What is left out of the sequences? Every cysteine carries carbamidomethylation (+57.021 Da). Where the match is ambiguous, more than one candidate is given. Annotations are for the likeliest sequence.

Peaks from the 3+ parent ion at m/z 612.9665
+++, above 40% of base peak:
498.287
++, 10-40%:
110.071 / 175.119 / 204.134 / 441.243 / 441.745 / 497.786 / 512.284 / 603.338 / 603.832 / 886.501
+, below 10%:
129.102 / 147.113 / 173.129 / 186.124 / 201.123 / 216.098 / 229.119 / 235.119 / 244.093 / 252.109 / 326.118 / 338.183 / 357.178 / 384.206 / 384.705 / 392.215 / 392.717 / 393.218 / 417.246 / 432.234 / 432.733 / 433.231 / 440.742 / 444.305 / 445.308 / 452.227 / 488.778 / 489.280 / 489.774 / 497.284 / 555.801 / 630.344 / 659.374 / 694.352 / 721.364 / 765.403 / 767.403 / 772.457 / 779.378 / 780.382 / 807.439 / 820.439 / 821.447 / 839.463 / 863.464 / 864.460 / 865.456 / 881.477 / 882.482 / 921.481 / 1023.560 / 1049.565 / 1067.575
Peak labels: none
Likeliest peptide: unidentified
Observed mass: 1835.878 Da

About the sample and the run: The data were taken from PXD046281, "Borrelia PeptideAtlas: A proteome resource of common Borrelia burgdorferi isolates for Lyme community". The sample comes from Borreliella burgdorferi. Proteome resource for common Borrelia burgdorferi isolates, built from total proteome, secretome and membrane proteome datasets of laboratory and infective isolates grown under different conditions. These runs cover B31 in stationary phase, surface-biotinylated membrane proteome of B31-5A4, and a high pH fractionated total proteome of B31-5A4. The sample: run type: fraction series; strain: B31-5A4; extract: total proteome, high pH reversed-phase fractionation; fraction: fraction 3.